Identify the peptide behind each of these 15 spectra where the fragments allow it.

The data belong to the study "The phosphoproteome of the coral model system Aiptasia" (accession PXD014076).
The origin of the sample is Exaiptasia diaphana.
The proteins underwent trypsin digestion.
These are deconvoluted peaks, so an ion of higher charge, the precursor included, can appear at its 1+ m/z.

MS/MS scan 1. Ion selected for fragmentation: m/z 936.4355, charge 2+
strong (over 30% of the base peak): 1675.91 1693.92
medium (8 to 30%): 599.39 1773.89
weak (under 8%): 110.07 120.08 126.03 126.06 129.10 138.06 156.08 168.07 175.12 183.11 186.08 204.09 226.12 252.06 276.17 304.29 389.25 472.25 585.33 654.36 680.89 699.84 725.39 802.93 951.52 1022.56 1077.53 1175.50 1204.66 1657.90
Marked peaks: 175.12 y1, 276.17 y2, 389.25 y3, 472.25 b4, 585.33 b5, 599.39 y5, 654.36 b6-H3PO4, 725.39 b7-H3PO4, 1022.56 y10-H3PO4, 1175.50 b11-H3PO4
Leading candidate: VSERLS[Phospho]APEGS[Phospho]PILTR
Certainty: confident

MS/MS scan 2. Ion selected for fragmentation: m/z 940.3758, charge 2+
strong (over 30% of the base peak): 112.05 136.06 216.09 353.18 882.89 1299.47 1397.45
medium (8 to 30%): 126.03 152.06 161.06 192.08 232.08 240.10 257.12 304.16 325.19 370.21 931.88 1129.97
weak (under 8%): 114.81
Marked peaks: 240.10 b2-NH3, 257.12 b2, 304.16 y2, 353.18 b3-NH3, 370.21 b3, 931.88 precursor-NH3++, 1299.47 y11-H3PO4, 1397.45 y11
Leading candidate: QQLISFEDAM[Oxidation]S[Phospho]DDER
Certainty: probable

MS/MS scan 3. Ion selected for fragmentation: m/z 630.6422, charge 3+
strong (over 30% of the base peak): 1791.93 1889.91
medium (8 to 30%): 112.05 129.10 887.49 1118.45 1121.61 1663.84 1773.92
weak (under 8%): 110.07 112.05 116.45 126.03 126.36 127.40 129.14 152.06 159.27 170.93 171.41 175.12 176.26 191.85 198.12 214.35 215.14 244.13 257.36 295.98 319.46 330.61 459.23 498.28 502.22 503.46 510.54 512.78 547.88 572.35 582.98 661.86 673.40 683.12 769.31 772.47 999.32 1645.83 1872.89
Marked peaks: 110.07 imm(H), 175.12 y1, 198.12 b2-H3PO4, 502.22 b9++, 512.78 y9++, 572.35 y5, 673.40 y6, 769.31 b7, 772.47 y7, 887.49 y8, 1118.45 b10, 1121.61 y10, 1663.84 y16-H3PO4, 1889.91 precursor
Leading candidate: KS[Phospho]SADVTPHDVTVNAIR
Certainty: possible
Also possible: KSS[Phospho]ADVTPHDVTVNAIR, unlikely; KSSADVT[Phospho]PHDVTVNAIR, unlikely
The fragments leave the site open.

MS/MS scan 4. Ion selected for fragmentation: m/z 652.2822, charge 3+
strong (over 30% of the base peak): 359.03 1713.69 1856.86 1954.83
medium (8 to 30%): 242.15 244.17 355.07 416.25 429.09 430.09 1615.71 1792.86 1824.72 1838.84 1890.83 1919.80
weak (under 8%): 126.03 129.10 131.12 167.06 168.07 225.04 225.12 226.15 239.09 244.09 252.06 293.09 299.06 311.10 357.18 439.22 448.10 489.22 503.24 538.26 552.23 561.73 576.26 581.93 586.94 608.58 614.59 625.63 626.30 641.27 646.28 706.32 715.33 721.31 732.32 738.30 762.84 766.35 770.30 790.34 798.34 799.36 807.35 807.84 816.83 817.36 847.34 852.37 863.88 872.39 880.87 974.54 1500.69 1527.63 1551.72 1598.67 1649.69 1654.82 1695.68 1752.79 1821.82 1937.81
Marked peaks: 129.10 y1-H2O, 225.12 b2-NH3, 226.15 y2-H2O, 242.15 b2, 244.17 y2, 357.18 b3, 416.25 y4, 439.22 b8-H3PO4++, 503.24 b9-H3PO4++, 552.23 b9++, 614.59 y16+++, 646.28 precursor-H2O+++, 715.33 y13-H3PO4++, 721.31 b13-H3PO4++, 770.30 b13++, 807.35 b15-H3PO4++, 807.84 b15-H3PO4++ isotope, 847.34 b15-H2O++, 852.37 y8, 872.39 y16-H3PO4++, 1500.69 y14-H3PO4, 1527.63 y13, 1598.67 y14, 1615.71 y15-H3PO4, 1649.69 y15-CH4SO, 1695.68 y15-H2O, 1713.69 y15, 1824.72 y16-NH3, 1954.83 precursor
Leading candidate: LQDAHRSS[Phospho]QSSM[Oxidation]DTAPK
Certainty: possible
Also possible: LQDAHRS[Phospho]SQSSM[Oxidation]DTAPK, possible
The fragments leave the site open.

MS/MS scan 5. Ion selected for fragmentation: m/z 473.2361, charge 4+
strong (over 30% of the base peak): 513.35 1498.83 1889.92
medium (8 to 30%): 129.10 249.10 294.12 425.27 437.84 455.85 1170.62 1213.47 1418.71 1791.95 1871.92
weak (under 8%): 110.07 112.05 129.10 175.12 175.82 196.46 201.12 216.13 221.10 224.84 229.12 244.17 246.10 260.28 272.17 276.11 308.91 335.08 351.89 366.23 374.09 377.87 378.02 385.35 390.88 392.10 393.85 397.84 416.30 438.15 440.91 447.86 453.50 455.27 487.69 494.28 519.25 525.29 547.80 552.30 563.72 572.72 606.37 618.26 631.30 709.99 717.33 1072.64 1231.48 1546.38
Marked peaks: 110.07 imm(H), 175.12 y1, 294.12 b3-H3PO4, 374.09 b3-H2O, 392.10 b3, 416.30 y3, 438.15 b7++, 487.69 b8++, 513.35 y4, 572.72 b10-H2O++, 1231.48 b11-H2O, 1498.83 y13, 1889.92 precursor
Leading candidate: HSS[Phospho]PRDDVTSSKPIKR
Certainty: possible
Also possible: HS[Phospho]SPRDDVTSSKPIKR, unlikely
The fragments leave the site open.

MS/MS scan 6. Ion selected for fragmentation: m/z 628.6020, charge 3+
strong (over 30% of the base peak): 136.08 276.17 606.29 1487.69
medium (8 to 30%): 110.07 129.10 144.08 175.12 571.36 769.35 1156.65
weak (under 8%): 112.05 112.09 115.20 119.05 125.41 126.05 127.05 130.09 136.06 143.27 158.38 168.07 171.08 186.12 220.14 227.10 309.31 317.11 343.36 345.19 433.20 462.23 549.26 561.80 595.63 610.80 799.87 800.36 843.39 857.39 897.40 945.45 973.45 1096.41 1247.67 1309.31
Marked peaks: 112.09 imm(R-NH3), 136.08 imm(Y), 171.08 b2-H3PO4, 175.12 y1, 276.17 y2, 462.23 y4, 549.26 y5, 606.29 y6, 769.35 y7, 799.87 y15-NH3++, 800.36 y15-NH3++ isotope, 897.40 y9, 1487.69 y14
Leading candidate: TS[Phospho]QSSRPYGAYGSADTR
Certainty: possible
Also possible: T[Phospho]SQSSRPYGAYGSADTR, unlikely; TSQS[Phospho]SRPYGAYGSADTR, unlikely; TSQSS[Phospho]RPYGAYGSADTR, unlikely
The fragments leave the site open.

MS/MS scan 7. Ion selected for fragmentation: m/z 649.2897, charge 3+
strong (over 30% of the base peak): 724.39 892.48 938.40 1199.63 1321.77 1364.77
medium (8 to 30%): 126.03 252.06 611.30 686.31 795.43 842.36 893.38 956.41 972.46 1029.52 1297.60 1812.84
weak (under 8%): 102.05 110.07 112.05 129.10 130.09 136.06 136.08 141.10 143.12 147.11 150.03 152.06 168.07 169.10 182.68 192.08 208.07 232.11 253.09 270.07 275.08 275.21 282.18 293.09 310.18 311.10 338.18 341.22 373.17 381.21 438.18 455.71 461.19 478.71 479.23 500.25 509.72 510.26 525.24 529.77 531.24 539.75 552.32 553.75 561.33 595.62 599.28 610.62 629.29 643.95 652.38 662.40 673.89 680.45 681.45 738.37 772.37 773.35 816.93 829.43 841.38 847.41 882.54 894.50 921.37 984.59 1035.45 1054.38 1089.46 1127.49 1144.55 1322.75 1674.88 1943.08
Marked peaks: 102.05 a1, 129.10 y1-H2O, 130.09 y1-NH3, 136.08 imm(Y), 147.11 y1, 282.18 int PAI, 310.18 y2, 373.17 int VEGS, 381.21 y3, 478.71 b9-H3PO4++, 500.25 b4, 510.26 y4, 611.30 y5, 629.29 b5, 686.31 b6, 724.39 y6, 773.35 b7, 795.43 y7, 842.36 b8-H3PO4, 892.48 y8, 956.41 b9-H3PO4, 1054.38 b9
Leading candidate: ERDVEGSS[Phospho]NPAITEAYK
Certainty: likely
Also possible: ERDVEGS[Phospho]SNPAITEAYK, unlikely
The fragments leave the site open.

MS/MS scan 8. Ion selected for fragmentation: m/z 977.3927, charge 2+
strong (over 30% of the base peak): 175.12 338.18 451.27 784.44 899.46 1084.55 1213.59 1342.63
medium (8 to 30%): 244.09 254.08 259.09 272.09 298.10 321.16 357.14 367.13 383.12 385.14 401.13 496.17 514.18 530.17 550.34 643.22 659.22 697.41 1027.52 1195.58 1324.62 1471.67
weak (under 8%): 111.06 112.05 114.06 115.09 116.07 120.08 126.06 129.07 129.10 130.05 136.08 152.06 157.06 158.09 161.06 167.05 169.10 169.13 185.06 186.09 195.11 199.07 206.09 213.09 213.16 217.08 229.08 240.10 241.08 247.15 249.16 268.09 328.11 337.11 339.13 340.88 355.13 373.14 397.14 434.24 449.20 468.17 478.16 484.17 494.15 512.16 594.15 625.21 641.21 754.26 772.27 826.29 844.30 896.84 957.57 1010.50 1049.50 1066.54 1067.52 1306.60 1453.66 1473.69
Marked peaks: 114.06 b1, 120.08 imm(F), 136.08 imm(Y), 158.09 y1-NH3, 175.12 y1, 186.09 int GQ, 199.07 int SE-H2O, 213.16 int VL, 217.08 int SE, 229.08 b2, 241.08 int EE-H2O, 244.09 int QD, 247.15 int FV, 259.09 int EE, 298.10 b3-H3PO4, 321.16 y2-NH3, 338.18 y2, 385.14 b4-H3PO4, 434.24 y3-NH3, 449.20 int DSFV, 451.27 y3, 514.18 b5-H3PO4, 550.34 y4, 594.15 b5-H2O, 643.22 b6-H3PO4, 697.41 y5, 772.27 b7-H3PO4, 784.44 y6, 899.46 y7, 1010.50 y8-NH3, 1027.52 y8, 1066.54 y9-H2O, 1067.52 y9-NH3, 1084.55 y9, 1195.58 y10-H2O, 1213.59 y10, 1324.62 y11-H2O, 1342.63 y11, 1453.66 y12-H2O, 1471.67 y12
Leading candidate: [Acetyl]-ADS[Phospho]SEEEGQDSFVLYR
Certainty: probable
Also possible: [Acetyl]-ADSS[Phospho]EEEGQDSFVLYR, unlikely
The fragments leave the site open.

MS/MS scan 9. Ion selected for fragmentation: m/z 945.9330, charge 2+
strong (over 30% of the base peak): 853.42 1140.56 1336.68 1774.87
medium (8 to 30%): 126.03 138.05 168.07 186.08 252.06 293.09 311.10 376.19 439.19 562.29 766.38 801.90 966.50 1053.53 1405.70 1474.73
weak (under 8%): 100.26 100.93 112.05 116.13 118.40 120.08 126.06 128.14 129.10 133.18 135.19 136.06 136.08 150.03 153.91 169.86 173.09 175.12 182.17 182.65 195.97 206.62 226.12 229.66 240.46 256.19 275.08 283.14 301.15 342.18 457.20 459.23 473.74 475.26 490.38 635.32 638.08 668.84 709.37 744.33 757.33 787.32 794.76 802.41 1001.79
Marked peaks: 120.08 imm(F), 173.09 b2, 175.12 y1, 226.12 b3-H2O, 283.14 b4-H2O, 301.15 b4, 376.19 y4, 457.20 b6-H3PO4, 475.26 y5, 562.29 y6, 668.84 y14++, 709.37 y7, 766.38 y8, 853.42 y9, 966.50 y10, 1053.53 y11, 1140.56 y12, 1336.68 y14, 1405.70 y15-H3PO4, 1474.73 b17-H3PO4
Leading candidate: ATAGSS[Phospho]PVSSLSGFSVGSGR
Certainty: probable
Also possible: ATAGS[Phospho]SPVSSLSGFSVGSGR, unlikely
The fragments leave the site open.

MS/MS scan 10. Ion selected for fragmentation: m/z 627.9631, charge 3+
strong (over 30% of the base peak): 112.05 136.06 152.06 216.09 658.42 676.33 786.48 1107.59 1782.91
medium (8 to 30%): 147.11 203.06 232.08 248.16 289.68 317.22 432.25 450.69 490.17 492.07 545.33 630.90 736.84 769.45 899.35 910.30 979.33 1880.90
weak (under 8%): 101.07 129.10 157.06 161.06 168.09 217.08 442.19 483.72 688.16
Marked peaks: 101.07 imm(Q), 129.10 y1-H2O, 147.11 y1, 203.06 b2, 317.22 y3, 432.25 y4, 490.17 b8-H2O++, 545.33 y5, 658.42 y6, 769.45 y7-NH3, 786.48 y7, 899.35 b8-H3PO4, 910.30 b7, 979.33 b8-H2O
Leading candidate: SDS[Phospho]FHQQSVQLLDAVK
Certainty: likely
Also possible: S[Phospho]DSFHQQSVQLLDAVK, unlikely
The fragments leave the site open.

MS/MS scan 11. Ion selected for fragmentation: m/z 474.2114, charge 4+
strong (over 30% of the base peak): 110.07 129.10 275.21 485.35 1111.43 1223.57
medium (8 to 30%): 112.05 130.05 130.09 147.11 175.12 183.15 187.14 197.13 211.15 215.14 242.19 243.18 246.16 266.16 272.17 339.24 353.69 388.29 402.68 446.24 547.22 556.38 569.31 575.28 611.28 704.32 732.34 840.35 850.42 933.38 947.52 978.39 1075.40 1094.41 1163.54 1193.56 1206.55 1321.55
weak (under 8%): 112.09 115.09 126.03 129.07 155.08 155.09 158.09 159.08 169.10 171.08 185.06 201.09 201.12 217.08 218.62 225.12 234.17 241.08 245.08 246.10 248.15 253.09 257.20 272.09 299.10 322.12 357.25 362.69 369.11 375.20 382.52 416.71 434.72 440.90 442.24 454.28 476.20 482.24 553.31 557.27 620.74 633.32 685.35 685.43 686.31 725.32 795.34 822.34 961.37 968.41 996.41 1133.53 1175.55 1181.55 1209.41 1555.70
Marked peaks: 110.07 imm(H), 129.10 y1-H2O, 130.09 y1-NH3, 147.11 y1, 243.18 y4++, 248.15 b2-H2O, 257.20 y2-H2O, 266.16 b2, 275.21 y2, 339.24 int PLK, 388.29 y3, 482.24 b4, 485.35 y4, 556.38 y5, 611.28 b5, 620.74 b11-H3PO4++, 685.43 y6, 725.32 b6, 822.34 b7-H2O, 840.35 b7, 996.41 b9-H3PO4, 1111.43 b10-H3PO4, 1209.41 b10
Leading candidate: HKSEENDS[Phospho]SDEAPLKK
Certainty: possible
Also possible: HKSEENDSS[Phospho]DEAPLKK, possible
The fragments leave the site open.

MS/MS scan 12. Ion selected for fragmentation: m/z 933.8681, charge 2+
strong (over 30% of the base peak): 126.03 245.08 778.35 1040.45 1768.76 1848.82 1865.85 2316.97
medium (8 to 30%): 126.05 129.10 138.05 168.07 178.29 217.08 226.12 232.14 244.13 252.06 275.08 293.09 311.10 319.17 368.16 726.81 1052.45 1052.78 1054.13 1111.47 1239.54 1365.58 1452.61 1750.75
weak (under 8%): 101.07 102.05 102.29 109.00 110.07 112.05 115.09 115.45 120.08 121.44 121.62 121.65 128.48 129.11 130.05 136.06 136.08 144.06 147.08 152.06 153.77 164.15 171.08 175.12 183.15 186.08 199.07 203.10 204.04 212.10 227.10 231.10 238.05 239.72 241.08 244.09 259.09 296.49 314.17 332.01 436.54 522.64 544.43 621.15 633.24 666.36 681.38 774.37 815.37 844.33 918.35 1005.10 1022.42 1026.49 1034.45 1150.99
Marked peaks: 101.07 a2, 102.05 imm(E), 120.08 imm(F), 129.11 imm(R), 175.12 y1, 232.14 y2, 319.17 y3, 726.81 y14-H3PO4++, 778.35 y7, 844.33 b10-H3PO4, 1022.42 y9-H2O, 1040.45 y9, 1111.47 y10, 1239.54 y11, 1365.58 y13-H3PO4, 1452.61 y14-H3PO4
Leading candidate: AGSTSGS[Phospho]QADFGSEWSGR
Certainty: likely
Also possible: AGSTS[Phospho]GSQADFGSEWSGR, unlikely
The fragments leave the site open.

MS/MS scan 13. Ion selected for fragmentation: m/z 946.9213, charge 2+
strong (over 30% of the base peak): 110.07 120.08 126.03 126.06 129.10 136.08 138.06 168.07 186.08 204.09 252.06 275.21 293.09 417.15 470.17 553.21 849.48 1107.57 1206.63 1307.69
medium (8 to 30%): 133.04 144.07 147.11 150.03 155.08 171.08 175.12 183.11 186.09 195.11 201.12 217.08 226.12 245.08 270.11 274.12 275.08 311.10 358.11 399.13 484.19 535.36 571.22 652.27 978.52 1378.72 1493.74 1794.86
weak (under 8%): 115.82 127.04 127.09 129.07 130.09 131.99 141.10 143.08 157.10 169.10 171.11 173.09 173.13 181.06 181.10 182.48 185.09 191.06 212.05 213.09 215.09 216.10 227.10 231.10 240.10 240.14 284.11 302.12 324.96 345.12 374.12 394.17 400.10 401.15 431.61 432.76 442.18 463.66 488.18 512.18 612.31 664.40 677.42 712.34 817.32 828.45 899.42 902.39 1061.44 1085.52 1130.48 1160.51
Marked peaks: 120.08 imm(F), 129.10 y1-H2O, 130.09 y1-NH3, 147.11 y1, 171.08 b2-H3PO4, 275.21 y2, 302.12 b3-H3PO4, 417.15 b4-H3PO4, 488.18 b5-H3PO4, 535.36 y4, 664.40 y5, 849.48 y7, 978.52 y8, 1107.57 y9, 1206.63 y10, 1307.69 y11, 1378.72 y12, 1493.74 y13
Leading candidate: S[Phospho]TMDATVEEGQEFIKK
Certainty: probable

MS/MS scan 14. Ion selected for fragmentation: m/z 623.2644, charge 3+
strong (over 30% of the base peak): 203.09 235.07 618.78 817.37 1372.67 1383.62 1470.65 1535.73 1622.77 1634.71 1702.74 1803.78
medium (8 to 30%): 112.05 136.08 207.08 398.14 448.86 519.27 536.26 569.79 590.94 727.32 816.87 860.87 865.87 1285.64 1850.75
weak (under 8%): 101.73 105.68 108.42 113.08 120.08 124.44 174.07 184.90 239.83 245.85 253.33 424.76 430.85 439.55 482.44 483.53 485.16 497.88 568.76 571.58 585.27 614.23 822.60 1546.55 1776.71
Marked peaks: 120.08 imm(F), 136.08 imm(Y), 207.08 a2, 235.07 b2, 398.14 b3, 485.16 b4, 519.27 y9-H3PO4++, 569.79 y10-H3PO4++, 614.23 b5-H2O, 618.78 y10++, 817.37 y13++, 860.87 y14++, 1285.64 y11-H3PO4, 1372.67 y12-H3PO4, 1383.62 y11, 1470.65 y12, 1535.73 y13-H3PO4, 1622.77 y14-H3PO4, 1702.74 y14-H2O
Leading candidate: M[Oxidation]SYSFTPRPNSQNS[Phospho]R
Certainty: possible
Also possible: M[Oxidation]SYSFTPRPNS[Phospho]QNSR, unlikely
The fragments leave the site open.

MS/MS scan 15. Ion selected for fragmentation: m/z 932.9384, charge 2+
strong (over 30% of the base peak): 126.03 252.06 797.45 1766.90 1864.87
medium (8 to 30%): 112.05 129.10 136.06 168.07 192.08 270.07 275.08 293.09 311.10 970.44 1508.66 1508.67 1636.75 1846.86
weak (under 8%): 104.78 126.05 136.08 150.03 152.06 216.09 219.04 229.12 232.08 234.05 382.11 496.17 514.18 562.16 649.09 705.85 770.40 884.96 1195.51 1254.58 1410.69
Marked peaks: 129.10 y1-H2O, 229.12 b2, 705.85 y15-H3PO4++, 797.45 y8, 970.44 b10-H3PO4, 1410.69 y15-H3PO4, 1508.66 y15, 1636.75 y16, 1864.87 precursor
Leading candidate: VEKPSESSGS[Phospho]PPGTGLQK
Certainty: possible
Also possible: VEKPSES[Phospho]SGSPPGTGLQK, unlikely; VEKPSESS[Phospho]GSPPGTGLQK, unlikely
The fragments leave the site open.